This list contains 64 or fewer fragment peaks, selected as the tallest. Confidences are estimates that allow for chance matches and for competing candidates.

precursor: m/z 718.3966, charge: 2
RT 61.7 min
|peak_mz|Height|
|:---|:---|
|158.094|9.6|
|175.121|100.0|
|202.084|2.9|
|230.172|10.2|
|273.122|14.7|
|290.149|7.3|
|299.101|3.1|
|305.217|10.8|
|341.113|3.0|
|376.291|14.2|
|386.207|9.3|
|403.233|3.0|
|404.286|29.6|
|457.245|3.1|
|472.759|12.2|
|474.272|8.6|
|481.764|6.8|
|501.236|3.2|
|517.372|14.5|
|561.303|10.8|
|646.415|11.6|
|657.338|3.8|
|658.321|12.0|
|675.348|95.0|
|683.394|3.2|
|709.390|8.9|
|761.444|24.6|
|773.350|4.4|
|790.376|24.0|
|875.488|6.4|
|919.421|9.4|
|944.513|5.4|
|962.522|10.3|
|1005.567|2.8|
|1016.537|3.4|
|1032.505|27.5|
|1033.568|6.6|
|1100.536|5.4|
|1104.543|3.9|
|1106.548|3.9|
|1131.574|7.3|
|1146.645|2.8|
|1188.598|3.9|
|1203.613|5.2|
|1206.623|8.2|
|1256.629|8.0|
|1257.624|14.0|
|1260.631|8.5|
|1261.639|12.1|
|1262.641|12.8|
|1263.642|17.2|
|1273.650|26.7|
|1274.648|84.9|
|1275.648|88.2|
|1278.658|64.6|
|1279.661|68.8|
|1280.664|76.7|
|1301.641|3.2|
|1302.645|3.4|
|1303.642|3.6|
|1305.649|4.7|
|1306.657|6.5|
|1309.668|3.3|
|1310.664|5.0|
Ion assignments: 175.121 [y1], 290.149 [y2], 403.233 [y3], 474.272 [y4], 561.303 [y5], 675.348 [y6], 790.376 [y7], 919.421 [y8], 1032.505 [y9], 404.286 [b1], 517.372 [b2], 646.415 [b3], 761.444 [b4], 875.488 [b5], 962.522 [b6], 1146.645 [b8], 158.094 [y1-NH3], 273.122 [y2-NH3], 386.207 [y3-NH3], 457.245 [y4-NH3], 657.338 [y6-H2O], 658.321 [y6-NH3], 773.350 [y7-NH3], 944.513 [b6-H2O], 1016.537 [b7-NH3], 376.291 [a1], 709.390 [prec-H2O++], 202.084 [int(NS)], 305.217 [intact tag]
Candidates:
#1 [+304.2071]-VLEDNSALDR (99%)
Formula: C54[13C]7H103N15[15N]2O22
Matched intensity: 45%
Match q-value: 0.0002
Source protein: Dipeptidyl peptidase 4 (Dpp4, P28843)
Residues: 487-496
Organism: Mus musculus
Measured neutral mass: 1434.779 Da
Residues the ladder does not order: none

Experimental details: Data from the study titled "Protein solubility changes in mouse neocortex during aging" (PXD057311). Biological source: Mus musculus. Experimental condition: run type: fraction series; material: neocortex; fraction: basic pH fraction 42. Digested with trypsin. Instrument: Orbitrap Exploris 480 (fragmentation by HCD).